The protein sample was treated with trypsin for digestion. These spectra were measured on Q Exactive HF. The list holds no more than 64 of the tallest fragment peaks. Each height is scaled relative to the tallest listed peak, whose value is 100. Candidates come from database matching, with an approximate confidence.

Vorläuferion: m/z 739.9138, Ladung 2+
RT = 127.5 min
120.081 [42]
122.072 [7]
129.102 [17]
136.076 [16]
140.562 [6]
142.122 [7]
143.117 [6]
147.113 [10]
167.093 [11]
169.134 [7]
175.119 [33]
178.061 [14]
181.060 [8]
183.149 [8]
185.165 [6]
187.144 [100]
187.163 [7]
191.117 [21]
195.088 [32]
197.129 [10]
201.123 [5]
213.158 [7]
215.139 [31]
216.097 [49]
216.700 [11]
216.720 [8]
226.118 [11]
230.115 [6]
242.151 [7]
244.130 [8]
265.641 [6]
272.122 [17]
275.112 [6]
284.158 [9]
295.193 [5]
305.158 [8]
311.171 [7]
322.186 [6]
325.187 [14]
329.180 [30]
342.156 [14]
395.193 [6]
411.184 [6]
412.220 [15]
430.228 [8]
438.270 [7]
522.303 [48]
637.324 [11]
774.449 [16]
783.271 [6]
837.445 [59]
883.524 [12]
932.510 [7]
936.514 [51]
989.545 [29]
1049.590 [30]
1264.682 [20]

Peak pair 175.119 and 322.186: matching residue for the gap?
The match is phenylalanine (F): gap 147.067, residue mass 147.068.

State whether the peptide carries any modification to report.
No modification to report.

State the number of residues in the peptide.
Peptide length = 13 residues.

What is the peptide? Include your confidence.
{"TISQLVVTDVTFR": "99%"}

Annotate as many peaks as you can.
120.081,imm F
175.119,y1+
185.165,int(LV-CO)
187.144,a2+
197.129,b2-H2O+
201.123,int(IS)
213.158,int(LV)
215.139,b2+
216.097,int(SQ)
242.151,int(QL)
284.158,b3-H2O+
305.158,y2-NH3+
311.171,int(ISQ-H2O)
322.186,y2+
329.180,int(ISQ)
412.220,b4-H2O+
430.228,b4+
522.303,y4+
637.324,y5+
837.445,y7+
936.514,y8+
1049.590,y9+
1264.682,y11+

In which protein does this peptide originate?
dTTP/UTP pyrophosphatase (PMI3634, B4EX33, Proteus mirabilis), residues 115 to 127.

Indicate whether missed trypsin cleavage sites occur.
None were missed.

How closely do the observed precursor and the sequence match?
Theoretical m/z = 739.9143, thus error = -0.7 ppm.